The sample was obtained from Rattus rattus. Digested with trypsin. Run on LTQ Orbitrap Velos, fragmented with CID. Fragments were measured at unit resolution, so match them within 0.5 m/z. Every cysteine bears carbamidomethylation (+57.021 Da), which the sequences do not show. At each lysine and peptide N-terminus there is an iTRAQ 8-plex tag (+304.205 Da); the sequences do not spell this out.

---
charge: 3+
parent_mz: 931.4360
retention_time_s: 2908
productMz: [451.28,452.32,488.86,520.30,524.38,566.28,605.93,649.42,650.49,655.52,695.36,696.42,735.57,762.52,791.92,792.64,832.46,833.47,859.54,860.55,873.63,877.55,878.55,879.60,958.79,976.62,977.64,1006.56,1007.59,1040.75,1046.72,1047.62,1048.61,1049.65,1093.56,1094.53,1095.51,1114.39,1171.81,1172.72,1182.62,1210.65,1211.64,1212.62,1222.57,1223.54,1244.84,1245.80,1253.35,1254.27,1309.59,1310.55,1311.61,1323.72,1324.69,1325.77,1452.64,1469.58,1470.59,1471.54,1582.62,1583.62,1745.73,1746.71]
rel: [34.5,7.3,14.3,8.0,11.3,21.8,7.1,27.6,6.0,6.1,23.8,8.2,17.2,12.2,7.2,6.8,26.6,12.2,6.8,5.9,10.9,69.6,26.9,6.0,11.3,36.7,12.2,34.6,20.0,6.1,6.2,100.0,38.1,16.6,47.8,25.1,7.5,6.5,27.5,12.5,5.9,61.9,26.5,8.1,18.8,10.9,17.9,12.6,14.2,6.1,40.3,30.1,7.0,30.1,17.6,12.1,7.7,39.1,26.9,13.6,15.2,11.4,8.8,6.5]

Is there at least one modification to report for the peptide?
None to report.

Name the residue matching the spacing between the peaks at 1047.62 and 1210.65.
A gap of 163.03 fits tyrosine (Y), residue mass 163.06.

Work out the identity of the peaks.
y3+ (451.28) | y3+ M+1 (452.32) | b6++ (488.86) | b2+ (520.30) | y4+ (566.28) | b3+ (649.42) | b3+ M+1 (650.49) | y11++ (655.52) | y5+ (695.36) | y5+ M+1 (696.42) | y12++ (735.57) | b4+ (762.52) | y13++ (791.92) | y6+ (832.46) | y6+ M+1 (833.47) | b5-H2O+ (859.54) | y14++ (873.63) | b5+ (877.55) | b5+ M+1 (878.55) | y16++ (958.79) | b6+ (976.62) | b6+ M+1 (977.64) | y8+ (1006.56) | y8+ M+1 (1007.59) | b16-H2O++ (1040.75) | b7+ (1047.62) | b7+ M+1 (1048.61) | y9+ (1093.56) | y9+ M+1 (1094.53) | b17++ (1114.39) | b18++ (1171.81) | a8+ (1182.62) | b8+ (1210.65) | b8+ M+1 (1211.64) | y10+ (1222.57) | y10+ M+1 (1223.54) | b19++ (1253.35) | y11+ or b20++ (1309.59) | b9+ (1323.72) | b9+ M+1 (1324.69) | y12-NH3+ (1452.64) | y12+ (1469.58) | y12+ M+1 (1470.59) | y13+ (1582.62) | y13+ M+1 (1583.62) | y14+ (1745.73) | y14+ M+1 (1746.71)

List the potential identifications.
SQEIDVAYICSESSSHEDYIR (prob. 99%)

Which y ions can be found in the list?
y3, y4, y5, y6, y8, y9, y10, y11, y12, y13, y14 and y16.

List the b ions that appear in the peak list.
b2, b3, b4, b5, b6, b7, b8, b9, b17, b18 and b19.

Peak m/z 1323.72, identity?
That peak, m/z 1323.72, is b9+: the first 9 residues (SQEIDVAYI), charge 1+.

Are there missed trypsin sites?
No site was missed.